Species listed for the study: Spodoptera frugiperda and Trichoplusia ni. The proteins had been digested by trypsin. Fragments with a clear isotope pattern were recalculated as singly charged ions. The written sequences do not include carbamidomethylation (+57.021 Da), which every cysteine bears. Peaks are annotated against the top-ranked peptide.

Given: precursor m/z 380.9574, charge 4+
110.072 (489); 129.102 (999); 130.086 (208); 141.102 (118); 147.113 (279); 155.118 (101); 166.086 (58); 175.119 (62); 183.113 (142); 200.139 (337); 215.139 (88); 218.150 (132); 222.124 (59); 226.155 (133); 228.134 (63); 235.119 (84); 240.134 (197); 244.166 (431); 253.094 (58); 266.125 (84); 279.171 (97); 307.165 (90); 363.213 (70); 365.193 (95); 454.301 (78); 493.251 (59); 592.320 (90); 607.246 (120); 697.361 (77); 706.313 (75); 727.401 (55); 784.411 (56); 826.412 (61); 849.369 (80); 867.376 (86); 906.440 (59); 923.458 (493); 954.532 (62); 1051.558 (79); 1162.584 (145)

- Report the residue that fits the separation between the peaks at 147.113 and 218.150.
  The separation is 71.037, consistent with alanine (A) at residue mass 71.037.

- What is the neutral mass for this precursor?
  Neutral mass: 1519.800 Da; formula: (m/z − 1.00728) × 4.

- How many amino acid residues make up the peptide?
  Residues: 13.

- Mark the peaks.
  147.113 -> y1 +K, 218.150 -> y2 +A, 697.361 -> y6, 826.412 -> y7 +E, 923.458 -> y8 +P, 1051.558 -> y9 +K, 228.134 -> b2 +NL, 129.102 -> y1-H2O, 130.086 -> y1-NH3, 906.440 -> y8-NH3, 1162.584 -> y10-H2O, 200.139 -> a2, 365.193 -> int. HQV, 607.246 -> int. PEDHQ, 706.313 -> int. PEDHQV, 110.072 -> H immonium

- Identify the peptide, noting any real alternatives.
    NLIEKPEDHQVAK (prob. 99%)

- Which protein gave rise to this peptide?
  V-type proton ATPase subunit H isoform X1 (LOC118271665, A0A9R0D7N0, Spodoptera frugiperda), residues 349 to 361 (other genes whose proteins hold it: 1).

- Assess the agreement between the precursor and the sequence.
  The theoretical value, m/z 380.9571, yields a relative error of +0.7 ppm.

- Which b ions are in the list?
  b2.